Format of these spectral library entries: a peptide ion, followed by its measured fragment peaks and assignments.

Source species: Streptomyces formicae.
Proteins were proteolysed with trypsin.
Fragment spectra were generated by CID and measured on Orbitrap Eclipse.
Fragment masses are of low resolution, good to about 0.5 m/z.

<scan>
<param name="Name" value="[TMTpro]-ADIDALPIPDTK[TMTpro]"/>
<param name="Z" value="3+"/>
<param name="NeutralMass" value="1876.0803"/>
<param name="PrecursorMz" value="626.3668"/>
<m_z>183.17 211.16 213.02 373.72 382.18 382.71 383.22 395.70 396.29 451.39 452.39 478.86 487.22 487.77 488.30 500.81 501.32 513.28 516.86 543.42 544.35 552.49 556.89 557.37 557.93 560.77 566.80 567.40 580.74 581.57 582.46 591.30 591.69 598.35 600.17 603.06 604.29 605.49 606.02 608.41 609.43 612.18 612.68 614.40 617.31 667.43 699.45 713.88 714.36 746.48 763.42 764.49 765.46 790.46 791.34 877.53 903.57 904.57 974.58 975.52 1053.59 1113.69 1114.11 1114.68</m_z>
<y>21 25 16 103 43 999 217 28 23 88 190 18 30 638 181 258 66 56 24 40 17 107 35 361 135 16 20 15 16 20 15 24 59 24 31 21 15 28 15 56 42 27 15 17 68 46 17 31 21 19 24 545 124 106 20 15 442 163 120 21 21 397 19 194</y>
<label>"" "" "" "" "" "y4++" "" "" "" "y1" "b6++" "" "" "y6++" "" "b7++" "" "" "" "" "" "y2" "" "b8++" "" "" "" "" "" "" "" "" "" "" "" "" "" "" "" "" "" "" "" "" "" "y3" "" "b11++" "" "" "" "y4" "y4 M+1" "b5" "b5 M+1" "y5" "b6" "b6 M+1" "y6" "y6 M+1" "" "b8" "" ""</label>
</scan>
ID confidence: 99%

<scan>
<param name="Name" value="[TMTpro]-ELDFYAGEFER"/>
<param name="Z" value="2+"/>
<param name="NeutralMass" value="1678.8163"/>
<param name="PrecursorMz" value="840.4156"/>
<m_z>434.20 443.27 451.24 547.34 637.28 645.36 661.36 662.43 678.39 693.39 708.35 711.46 713.02 719.41 726.92 727.39 762.89 776.51 779.75 788.27 793.62 794.22 795.64 805.18 806.45 809.40 812.08 814.18 818.44 819.56 822.46 828.57 831.49 870.56 871.46 920.38 972.45 1004.41 1018.45 1019.40 1043.48 1100.45 1121.52 1133.42 1195.56 1196.56 1196.90 1229.53 1246.56 1311.66 1376.67 1450.66 1505.64 1507.68 1518.65 1519.71 1520.69 1521.76 1522.66 1523.60 1524.68 1525.63 1526.27 1550.71</m_z>
<y>214 46 255 99 85 44 81 796 49 120 50 48 50 200 112 60 53 103 64 46 74 63 72 59 45 132 143 71 63 56 174 76 262 44 105 45 105 53 999 151 156 73 124 175 130 90 46 323 373 45 76 68 201 62 169 376 185 169 684 323 353 470 47 45</y>
<label>"b1" "" "y3" "b2" "y5" "" "" "b3" "" "" "y6" "" "" "" "" "" "" "" "" "" "" "" "" "" "" "b4" "" "" "" "" "" "" "precursor-H2O++" "" "y7" "" "b5" "" "y8" "y8 M+1" "b6" "b7" "" "y9" "" "" "" "b8" "y10" "" "b9" "" "b10" "" "" "" "" "" "" "" "" "" "" ""</label>
</scan>
ID confidence: 99%

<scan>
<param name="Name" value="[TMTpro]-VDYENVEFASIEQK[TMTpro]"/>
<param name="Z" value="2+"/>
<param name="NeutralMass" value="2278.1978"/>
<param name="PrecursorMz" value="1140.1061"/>
<m_z>376.23 404.27 451.30 519.33 548.43 549.32 579.36 619.40 682.34 690.36 708.45 811.44 818.51 821.53 908.53 909.46 925.46 926.50 979.56 996.54 1017.61 1024.53 1025.48 1107.86 1109.61 1117.52 1122.05 1122.62 1126.66 1153.51 1237.66 1255.61 1256.67 1262.63 1263.62 1300.61 1354.74 1360.67 1361.72 1362.72 1371.67 1372.76 1440.68 1458.73 1459.77 1460.78 1461.66 1468.77 1469.78 1531.73 1532.72 1553.73 1571.74 1597.84 1659.87 1700.79 1701.81 1730.88 1731.93 1760.85 1761.81 1828.81 1875.88 1876.89</m_z>
<y>84 181 281 658 274 195 242 91 143 92 574 410 115 262 842 141 394 81 642 142 84 970 232 236 82 83 159 251 606 665 96 890 117 154 163 687 297 83 186 140 999 147 166 361 184 159 105 459 100 94 84 531 150 298 95 471 92 112 264 909 136 308 430 100</y>
<label>"a1" "b1" "y1" "b2" "" "" "y2" "y8-H2O++" "b3" "y3-H2O" "y3" "b4" "" "y4" "y5" "y5 M+1" "b5" "b5 M+1" "y6" "a6" "" "b6" "b6 M+1" "" "y7-NH3" "" "" "" "y7" "b7" "y8-H2O" "y8" "y8 M+1" "" "" "b8" "y9" "" "" "" "b9" "b9 M+1" "b10-H2O" "b10" "b10 M+1" "" "" "y10" "y10 M+1" "" "" "b11-H2O" "b11" "y11" "" "b12" "b12 M+1" "" "" "y12" "y12 M+1" "b13" "y13" "y13 M+1"</label>
</scan>
ID confidence: 99%

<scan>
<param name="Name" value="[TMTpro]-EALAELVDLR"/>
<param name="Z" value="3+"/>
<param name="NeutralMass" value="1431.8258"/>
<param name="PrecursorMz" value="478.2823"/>
<m_z>175.09 201.11 247.14 248.13 250.94 261.09 288.21 308.20 309.74 345.20 345.73 346.19 363.67 372.68 373.20 399.18 403.24 404.22 404.73 406.18 407.30 408.27 408.82 409.73 410.27 417.23 418.21 450.22 451.37 452.25 460.23 461.13 465.74 466.40 468.28 469.33 502.35 503.32 505.33 515.32 515.84 516.35 538.39 539.40 573.33 573.86 609.36 610.38 615.44 616.38 618.40 619.44 629.78 630.29 689.40 690.38 695.45 708.48 709.47 744.45 745.40 815.53 818.40 819.37</m_z>
<y>26 45 56 27 18 21 122 84 53 253 40 31 36 66 31 27 374 75 154 27 56 137 51 455 104 34 31 24 43 35 62 63 26 999 23 95 801 144 101 21 372 110 31 27 30 18 21 34 289 62 287 49 26 21 165 50 57 46 125 127 51 48 358 113</y>
<label>"y1" "" "" "" "" "" "y2" "y5++" "" "b4++" "" "" "" "" "" "" "y3" "y3 M+1" "" "" "" "y7++" "" "b5++" "" "" "" "" "" "" "" "" "" "b6++" "" "" "y4" "y4 M+1" "b2" "" "b7++" "" "" "" "b8++" "" "" "" "y5" "y5 M+1" "b3" "b3 M+1" "" "" "b4" "b4 M+1" "" "" "" "y6" "y6 M+1" "y7" "b5" "b5 M+1"</label>
</scan>
ID confidence: 99%